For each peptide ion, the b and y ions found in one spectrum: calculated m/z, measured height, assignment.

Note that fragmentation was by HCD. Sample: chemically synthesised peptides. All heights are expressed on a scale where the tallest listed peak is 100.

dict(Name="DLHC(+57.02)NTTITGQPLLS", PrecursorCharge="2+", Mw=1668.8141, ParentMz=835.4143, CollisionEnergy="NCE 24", mz_values=[106.050,219.134,429.271,528.743,621.283,669.809,715.398,726.351,741.298,782.893,842.346,955.430,1056.478,1113.499,1241.558,1451.695], intensity_values=[3,15,100,7,30,46,18,51,7,30,7,35,14,5,90,4], assignment=["y1","y2","y4","b9++","b11++","b12++","y7","b13++","b6","b14++","b7","b8","b9","b10","b11","b13"])

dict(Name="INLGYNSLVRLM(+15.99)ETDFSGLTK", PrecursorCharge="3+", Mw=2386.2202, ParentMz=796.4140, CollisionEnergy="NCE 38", mz_values=[147.113,228.134,248.160,341.218,361.245,418.266,499.245,505.298,652.366,675.346,707.356,767.393,856.948,868.441,913.969,997.484,1024.012,1080.554], intensity_values=[30,100,56,3,8,19,2,12,19,2,2,5,5,7,5,6,7,7], assignment=["y1","b2","y2","b3","y3","y4","y9++","y5","y6","b6","y12++","y7","y15++","y8","y16++","y9","y18++","y19++"])

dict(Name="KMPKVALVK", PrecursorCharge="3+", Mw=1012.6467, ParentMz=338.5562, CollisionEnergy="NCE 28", mz_values=[147.113,246.181,260.143,265.189,328.202,329.237,357.195,359.265,377.763,430.302,443.283,485.290,529.371,655.396,657.466,754.519,768.480], intensity_values=[78,59,10,4,2,4,20,33,69,100,20,10,47,4,26,22,4], assignment=["y1","y2","b2","y5++","b6++","y6++","b3","y3","y7++","y4","y8++","b4","y5","b6","y6","y7","b7"])